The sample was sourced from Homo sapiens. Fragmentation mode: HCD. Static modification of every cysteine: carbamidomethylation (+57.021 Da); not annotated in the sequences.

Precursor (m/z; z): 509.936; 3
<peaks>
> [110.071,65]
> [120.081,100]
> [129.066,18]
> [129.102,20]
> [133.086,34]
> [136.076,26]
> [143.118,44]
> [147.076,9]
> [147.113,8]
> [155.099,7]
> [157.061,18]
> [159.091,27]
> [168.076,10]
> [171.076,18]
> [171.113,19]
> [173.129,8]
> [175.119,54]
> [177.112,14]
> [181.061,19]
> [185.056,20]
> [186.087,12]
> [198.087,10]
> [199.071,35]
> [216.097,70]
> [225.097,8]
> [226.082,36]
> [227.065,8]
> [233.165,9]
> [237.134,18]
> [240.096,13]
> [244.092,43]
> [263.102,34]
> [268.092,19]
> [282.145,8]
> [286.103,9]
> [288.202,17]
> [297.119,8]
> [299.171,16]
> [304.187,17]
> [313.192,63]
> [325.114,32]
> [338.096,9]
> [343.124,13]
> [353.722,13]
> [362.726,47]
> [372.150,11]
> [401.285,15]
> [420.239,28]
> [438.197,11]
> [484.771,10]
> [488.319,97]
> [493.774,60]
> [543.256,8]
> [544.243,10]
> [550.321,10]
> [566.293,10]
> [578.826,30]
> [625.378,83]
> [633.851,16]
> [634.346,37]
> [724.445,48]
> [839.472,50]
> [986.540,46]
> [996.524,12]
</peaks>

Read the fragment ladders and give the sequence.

The precursor is at m/z 509.936, its charge is 3+, and its neutral mass is 1526.786 Da.

y series from the C-terminal end, starting value H2O + H+ (19.018):
y1 175.119: +156.101 = R
y2 288.202: +113.083 = L/I
y3 401.285: +113.083 = L/I
y4 488.319: +87.034 = S
y5 625.378: +137.059 = H
y6 724.445: +99.067 = V
y7 839.472: +115.027 = D
y8 986.540: +147.068 = F
The gap from the last y ion to the whole peptide (MH+) is 541.25, which corresponds to an open gap

b ladder, starting at 1.007 for a proton, read from the N-terminus:
b2 244.092: +243.085 = maybe D + Q, or E + N, or G + W; order not shown
b3 372.150: +128.058 = Q

Given the precursor mass, the b ion at 372.150 and the y ion at 986.540 break bonds that are 170.11 apart: maybe A + V, or G + L/I; order not shown

Putting the steps together: <243.085>Q<170.11>FDVHSLLR. This is not a full sequence. I and L are not distinguished.

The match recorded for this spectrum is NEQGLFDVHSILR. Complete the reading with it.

NE accounts for the 243.085 gap (calc. 243.086).
GL accounts for the 170.11 gap (calc. 170.106).
Peptide mass: 1526.784 Da (calculated).

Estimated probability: 99%
Interpreted peaks:
imm(H): 110.071
imm(F): 120.081
int(GL-CO): 143.118
int(GL): 171.113
y1: 175.119
int(QG): 186.087
a2: 216.097
int(HS): 225.097
b2-H2O: 226.082
b2-NH3: 227.065
int(VH): 237.134
b2: 244.092
int(FD): 263.102
y2: 288.202
int(QGL): 299.171
y5-H2O++: 304.187
y5++: 313.192
y6-H2O++: 353.722
y6++: 362.726
b3: 372.150
y3: 401.285
y7++: 420.239
y8-H2O++: 484.771
y4: 488.319
y8++: 493.774
y9++: 550.321
y10++: 578.826
y5: 625.378
y11-H2O++: 633.851
y11-NH3++: 634.346
y6: 724.445
y7: 839.472
y8: 986.540